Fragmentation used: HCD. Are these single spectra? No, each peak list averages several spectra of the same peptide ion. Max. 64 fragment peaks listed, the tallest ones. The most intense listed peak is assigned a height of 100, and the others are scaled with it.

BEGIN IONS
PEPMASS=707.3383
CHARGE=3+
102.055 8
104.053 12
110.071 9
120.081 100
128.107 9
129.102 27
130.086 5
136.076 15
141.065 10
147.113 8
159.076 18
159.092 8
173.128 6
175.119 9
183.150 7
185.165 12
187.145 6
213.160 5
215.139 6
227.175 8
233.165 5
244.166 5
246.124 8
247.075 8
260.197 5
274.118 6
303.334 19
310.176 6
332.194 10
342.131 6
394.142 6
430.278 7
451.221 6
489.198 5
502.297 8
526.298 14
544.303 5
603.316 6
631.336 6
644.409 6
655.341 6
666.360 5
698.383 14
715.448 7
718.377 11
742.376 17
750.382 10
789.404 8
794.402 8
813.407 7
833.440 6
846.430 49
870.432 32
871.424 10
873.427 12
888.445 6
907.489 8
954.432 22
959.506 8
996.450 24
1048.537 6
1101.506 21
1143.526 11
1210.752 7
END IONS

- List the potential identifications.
  KVADFFM(+15.99)D(+43.99)FLGASEGLNAK (confidence 99%)

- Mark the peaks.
  y1 +K (147.113), y3 +NA (332.194), y5 +GL (502.297), y6 +E (631.336), y7 +S (718.377), y8 +A (789.404), y9 +G (846.430), y10 +L (959.506), y18^2 (996.450), y1-H2O (129.102), y1-NH3 (130.086), imm. E (102.055), imm. M (104.053), imm. F (120.081)

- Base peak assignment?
  The ion imm. F gives the peak at m/z 120.081; it corresponds to the immonium ion of phenylalanine.